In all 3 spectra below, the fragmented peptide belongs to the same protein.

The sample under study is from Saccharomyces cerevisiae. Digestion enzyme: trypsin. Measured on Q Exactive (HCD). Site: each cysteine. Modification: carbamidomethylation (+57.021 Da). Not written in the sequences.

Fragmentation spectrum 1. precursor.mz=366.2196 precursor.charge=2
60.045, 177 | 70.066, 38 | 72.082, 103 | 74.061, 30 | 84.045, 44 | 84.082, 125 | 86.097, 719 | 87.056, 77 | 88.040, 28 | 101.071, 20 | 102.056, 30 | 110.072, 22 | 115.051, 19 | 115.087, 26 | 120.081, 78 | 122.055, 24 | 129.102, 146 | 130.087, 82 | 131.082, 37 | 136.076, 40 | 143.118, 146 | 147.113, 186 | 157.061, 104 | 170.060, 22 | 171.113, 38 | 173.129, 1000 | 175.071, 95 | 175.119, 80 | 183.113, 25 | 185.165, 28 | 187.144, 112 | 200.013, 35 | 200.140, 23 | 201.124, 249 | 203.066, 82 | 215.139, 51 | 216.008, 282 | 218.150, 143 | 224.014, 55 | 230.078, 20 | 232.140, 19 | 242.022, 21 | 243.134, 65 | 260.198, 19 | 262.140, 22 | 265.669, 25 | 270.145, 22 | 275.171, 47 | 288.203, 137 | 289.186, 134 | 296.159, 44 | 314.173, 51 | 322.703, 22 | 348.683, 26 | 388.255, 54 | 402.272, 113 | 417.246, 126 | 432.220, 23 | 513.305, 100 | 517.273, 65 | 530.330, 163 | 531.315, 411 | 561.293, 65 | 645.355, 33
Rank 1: SLEIAAK (prob. 0.99)
Fragment ions: a1 (60.045) | imm E-H2O (84.045) | imm K-NH3 (84.082) | imm L/I (86.097) | imm E (102.056) | y1-H2O (129.102) | y1-NH3 (130.087) | y1 (147.113) | a2 (173.129) | b2-H2O (183.113) | y2-H2O (200.140) | b2 (201.124) | LE-CO internal (215.139) | y2 (218.150) | LE internal (243.134) | y3 (289.186) | EIA-H2O internal (296.159) | EIA internal (314.173) | y6(2+) (322.703) | y4 (402.272) | y5-H2O (513.305) | y5 (531.315)

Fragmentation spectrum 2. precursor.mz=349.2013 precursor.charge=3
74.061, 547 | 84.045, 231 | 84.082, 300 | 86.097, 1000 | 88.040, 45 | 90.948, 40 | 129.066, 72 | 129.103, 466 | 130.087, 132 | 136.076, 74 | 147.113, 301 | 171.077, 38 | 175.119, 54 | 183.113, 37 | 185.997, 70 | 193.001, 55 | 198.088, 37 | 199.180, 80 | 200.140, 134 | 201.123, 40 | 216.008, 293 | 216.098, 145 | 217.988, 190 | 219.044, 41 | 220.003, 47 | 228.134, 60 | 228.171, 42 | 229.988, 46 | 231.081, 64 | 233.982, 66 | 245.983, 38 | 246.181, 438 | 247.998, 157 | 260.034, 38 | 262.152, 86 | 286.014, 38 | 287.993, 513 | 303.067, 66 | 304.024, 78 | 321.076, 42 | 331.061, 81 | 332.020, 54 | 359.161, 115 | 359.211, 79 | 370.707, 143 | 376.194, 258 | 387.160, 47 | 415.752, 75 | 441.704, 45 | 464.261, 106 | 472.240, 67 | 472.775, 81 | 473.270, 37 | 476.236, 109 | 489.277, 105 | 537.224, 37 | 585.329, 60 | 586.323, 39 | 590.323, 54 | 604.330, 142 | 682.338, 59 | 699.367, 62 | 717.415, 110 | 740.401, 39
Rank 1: TNLLKDDVK (prob. 0.99)
Fragment ions: y1(2+) (74.061) | imm K-NH3 (84.082) | imm L/I (86.097) | imm D (88.040) | y1-H2O (129.103) | y1-NH3 (130.087) | y1 (147.113) | b2-H2O (198.088) | NL-CO internal (200.140) | b2 (216.098) | NL internal (228.134) | y2-H2O (228.171) | y2 (246.181) | y6(2+) (359.211) | y7(2+) (415.752) | y8-NH3(2+) (464.261) | LKDD internal (472.240) | y8(2+) (472.775) | y4 (476.236) | y5-H2O (586.323) | y5 (604.330) | y6 (717.415)

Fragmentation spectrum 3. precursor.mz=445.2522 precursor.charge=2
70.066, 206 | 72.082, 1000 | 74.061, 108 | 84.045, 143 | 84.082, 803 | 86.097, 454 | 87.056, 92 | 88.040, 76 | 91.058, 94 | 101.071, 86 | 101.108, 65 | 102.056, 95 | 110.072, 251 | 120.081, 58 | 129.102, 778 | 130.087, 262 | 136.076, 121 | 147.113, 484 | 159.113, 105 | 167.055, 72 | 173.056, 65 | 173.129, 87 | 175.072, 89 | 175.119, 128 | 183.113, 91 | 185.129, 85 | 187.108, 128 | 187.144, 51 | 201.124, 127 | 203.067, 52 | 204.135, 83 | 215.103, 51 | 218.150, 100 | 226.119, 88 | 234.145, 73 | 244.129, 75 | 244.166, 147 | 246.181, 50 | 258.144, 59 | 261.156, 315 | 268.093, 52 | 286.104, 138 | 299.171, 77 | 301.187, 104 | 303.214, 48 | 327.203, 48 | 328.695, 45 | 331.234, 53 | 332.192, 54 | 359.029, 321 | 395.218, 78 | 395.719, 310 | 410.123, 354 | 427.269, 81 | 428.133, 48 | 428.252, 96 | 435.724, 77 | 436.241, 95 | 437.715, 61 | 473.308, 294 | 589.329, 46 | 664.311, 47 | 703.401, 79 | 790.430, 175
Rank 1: VSDKELAK (prob. 0.99)
Fragment ions: imm V (72.082) | imm E-H2O (84.045) | imm K-NH3 (84.082) | imm L/I (86.097) | imm D (88.040) | imm K (101.108) | imm E (102.056) | y1-H2O (129.102) | y1-NH3 (130.087) | y1 (147.113) | a2 (159.113) | b2 (187.108) | y2-NH3 (201.124) | y2 (218.150) | y3 (331.234) | y7(2+) (395.719) | y6 (703.401) | y7 (790.430)

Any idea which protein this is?
RNA cytidine acetyltransferase (KRE33, P53914).

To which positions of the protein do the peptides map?
VSDKELAK (682-689), TNLLKDDVK (690-698), SLEIAAK (1010-1016).

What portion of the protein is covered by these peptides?
A total of 24 of 1056 residues (2%).